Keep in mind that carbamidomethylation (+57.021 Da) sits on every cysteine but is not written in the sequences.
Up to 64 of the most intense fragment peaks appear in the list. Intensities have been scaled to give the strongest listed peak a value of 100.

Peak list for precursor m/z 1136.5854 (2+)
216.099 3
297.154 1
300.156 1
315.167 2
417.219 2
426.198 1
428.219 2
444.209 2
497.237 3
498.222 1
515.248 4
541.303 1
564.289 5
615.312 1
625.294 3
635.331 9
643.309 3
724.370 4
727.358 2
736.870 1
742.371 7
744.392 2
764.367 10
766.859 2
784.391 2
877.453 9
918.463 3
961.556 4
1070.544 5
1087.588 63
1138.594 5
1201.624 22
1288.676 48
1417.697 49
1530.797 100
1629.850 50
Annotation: b2 (216.099) | b3-H2O (297.154) | internal VEA (300.156) | b3 (315.167) | y4 (417.219) | b4-H2O (426.198) | b4 (444.209) | b5-H2O (497.237) | b5-NH3 (498.222) | b5 (515.248) | y5 (564.289) | a6 (615.312) | b6-H2O (625.294) | y6 (635.331) | b6 (643.309) | b7-H2O (724.370) | b7 (742.371) | y7 (764.367) | y8 (877.453) | y10-NH3 (1070.544) | y10 (1087.588) | y11 (1201.624) | y12 (1288.676) | y13 (1417.697) | y14 (1530.797) | y15 (1629.850)
Best candidate: SQVEAQVLESNPLLEAFGNAR 0.99
Modifications: none | Monoisotopic mass: 2271.1495 Da | Precursor error: +3.0 ppm | Explained intensity: 95% | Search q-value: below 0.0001 | From protein: Myosin F (BN1205_029490, B9QML2) | Protein positions: 231-251 | Order not fixed by the main ion series: S1-Q2, P12-L13, G18-R21

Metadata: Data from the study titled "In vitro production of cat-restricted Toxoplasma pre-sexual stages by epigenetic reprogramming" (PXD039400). Organisms in this study: Homo sapiens and Toxoplasma gondii RH. Conditions of this sample: strain: RH AP2XII-1 mAID / AP2XI-2 mAID; material: infected human foreskin fibroblast cells; genotype: AP2XII-1 and AP2XI-2 conditional double knockdown (auxin-inducible degron); treatment: indole-3-acetic acid (AP2 depletion); time: 48 h; medium: DMEM with 10% fetal bovine serum. Digestion was done with trypsin. MS/MS acquired on Q Exactive HF.